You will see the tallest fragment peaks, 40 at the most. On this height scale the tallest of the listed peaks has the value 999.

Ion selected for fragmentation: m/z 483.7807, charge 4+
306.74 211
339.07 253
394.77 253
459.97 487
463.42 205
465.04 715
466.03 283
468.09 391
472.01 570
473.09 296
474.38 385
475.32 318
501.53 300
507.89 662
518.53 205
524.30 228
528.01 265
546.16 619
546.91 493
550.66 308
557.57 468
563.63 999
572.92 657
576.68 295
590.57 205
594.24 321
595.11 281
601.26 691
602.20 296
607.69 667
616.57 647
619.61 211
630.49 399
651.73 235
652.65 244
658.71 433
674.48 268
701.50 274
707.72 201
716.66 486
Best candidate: MIKREFLPESAELKIK
Confidence in the match: secure, 99%
Other contenders: none
Theoretical neutral mass: 1931.0914 Da
Intensity explained: 27%
Bonds covered: 6 of 15
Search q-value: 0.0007
Protein match: Trigger factor (tig, Q4AAI5)
Residues: 1-16
Organism: Mesomycoplasma hyopneumoniae
Order taken from the database: I2-L7, P8-E9, L13-K16
Fragment matches:
  501.53 y4
  507.89 y9++
  572.92 b9++
  601.26 y15+++
  616.57 b10++
  630.49 y5
  701.50 y6
  707.72 b12-H2O++
  716.66 b12++

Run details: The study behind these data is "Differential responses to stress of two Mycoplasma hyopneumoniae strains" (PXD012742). The study's record names Mesomycoplasma hyopneumoniae J and Mesomycoplasma hyopneumoniae 7448. The study compares proteome responses to heat and oxidative stress between a pathogenic (7448) and a non-pathogenic (J) strain of Mycoplasma hyopneumoniae. Cultures of each strain were grown under control or stress conditions, with biological replicates each analysed twice by LC-MS/MS. Conditions of this sample: strain: 7448; treatment: control (no stress). For digestion, trypsin was used. Instrument: LTQ Orbitrap Elite; fragmentation: CID. Expect fragment mass errors of up to 0.5 m/z.